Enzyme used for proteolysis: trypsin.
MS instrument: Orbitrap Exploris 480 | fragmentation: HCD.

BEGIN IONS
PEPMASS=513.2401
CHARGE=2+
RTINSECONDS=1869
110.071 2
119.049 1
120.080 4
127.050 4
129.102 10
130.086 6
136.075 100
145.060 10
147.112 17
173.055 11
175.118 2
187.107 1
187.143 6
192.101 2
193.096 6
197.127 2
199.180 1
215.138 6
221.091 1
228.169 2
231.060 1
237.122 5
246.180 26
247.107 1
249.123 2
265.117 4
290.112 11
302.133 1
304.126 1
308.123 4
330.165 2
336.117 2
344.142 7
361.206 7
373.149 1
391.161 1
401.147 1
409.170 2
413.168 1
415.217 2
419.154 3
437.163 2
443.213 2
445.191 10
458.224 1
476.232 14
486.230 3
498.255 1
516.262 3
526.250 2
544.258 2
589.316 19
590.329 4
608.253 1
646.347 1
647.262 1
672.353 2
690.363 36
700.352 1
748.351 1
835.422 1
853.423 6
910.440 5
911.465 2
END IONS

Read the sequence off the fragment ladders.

Neutral precursor mass: 1024.466 Da, from m/z 513.2401 at charge 2+.

y ions, from the C-terminus, starting at water plus a proton (19.018):
y1 147.112: +128.094 = K
y2 246.180: +99.068 = V
y3 361.206: +115.026 = D
y4 476.232: +115.026 = D
y5 589.316: +113.084 = L/I
y6 690.363: +101.047 = T
y7 853.423: +163.060 = Y
y8 910.440: +57.017 = G
The gap from the last y ion to the whole peptide (MH+) is 115.03, which corresponds to maybe D

b series | from N-terminus | start H+ (1.007):
b2 173.055: +172.048 = perhaps D + G (order unknown)
b3 336.117: +163.062 = Y
b4 437.163: +101.046 = T

Together the steps give {115.03}GYTLDDVK, with each open stretch written as its mass. Read L as L or I.

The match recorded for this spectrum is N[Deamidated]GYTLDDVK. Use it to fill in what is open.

115.03 = N[Deamidated] (calculated 115.027)
The peptide's calculated mass is 1024.471 Da.

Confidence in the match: 0.99
Explained peaks:
136.075: immonium Y
690.363: y6
246.180: y2
589.316: y5
147.112: y1
476.232: y4
173.055: b2
129.102: y1-H2O
445.191: int. TLDD
145.060: a2
361.206: y3
344.142: int. LDD
130.086: y1-NH3
187.143: int. TL-CO
215.138: int. TL
193.096: int. GY-CO
853.423: y7
237.122: int. YT-CO
910.440: y8
308.123: a3
265.117: int. YT
419.154: b4-H2O
228.169: y2-H2O
336.117: b3
409.170: a4
672.353: y6-H2O
197.127: int. TL-H2O
330.165: int. TLD
443.213: int. LDDV
437.163: b4
458.224: y4-H2O
247.107: int. YT-H2O
835.422: y7-H2O
647.262: b6-H2O
231.060: int. DD
221.091: int. GY